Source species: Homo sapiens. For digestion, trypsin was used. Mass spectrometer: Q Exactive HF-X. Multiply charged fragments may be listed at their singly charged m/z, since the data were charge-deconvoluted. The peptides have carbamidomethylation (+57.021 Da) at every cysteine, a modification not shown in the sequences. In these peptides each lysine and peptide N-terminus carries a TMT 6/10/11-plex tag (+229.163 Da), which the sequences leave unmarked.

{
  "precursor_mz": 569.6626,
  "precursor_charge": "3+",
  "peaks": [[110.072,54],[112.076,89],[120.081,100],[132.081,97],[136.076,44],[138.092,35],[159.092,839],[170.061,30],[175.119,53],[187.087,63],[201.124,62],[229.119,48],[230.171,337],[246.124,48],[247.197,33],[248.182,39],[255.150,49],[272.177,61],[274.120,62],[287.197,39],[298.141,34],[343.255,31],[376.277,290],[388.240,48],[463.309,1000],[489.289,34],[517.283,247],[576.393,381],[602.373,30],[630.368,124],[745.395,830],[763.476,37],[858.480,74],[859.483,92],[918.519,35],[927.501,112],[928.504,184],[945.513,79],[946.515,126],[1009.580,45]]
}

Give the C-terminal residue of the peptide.
Lysine, symbol K.

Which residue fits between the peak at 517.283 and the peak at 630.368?
A gap of 113.085 fits leucine or isoleucine (L/I), residue mass 113.084.

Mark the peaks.
ion	m/z
W immonium	159.092
internal LS	201.124
internal LD	229.119
tag ion	230.171
internal SW-CO	246.124
internal SW	274.120
y1	376.277
b2	388.240
y2	463.309
a3	489.289
b3	517.283
y3	576.393
a4	602.373
b4	630.368
b5	745.395
b6	858.480
b7-H2O	927.501
b7	945.513

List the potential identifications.
- GTELDLSWISK (99%)

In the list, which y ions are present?
y1, y2 and y3.

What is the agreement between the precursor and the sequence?
m/z (calc) = 569.6625; error = +0.2 ppm.

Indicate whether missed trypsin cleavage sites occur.
It has none.

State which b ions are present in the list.
b2, b3, b4, b5, b6 and b7.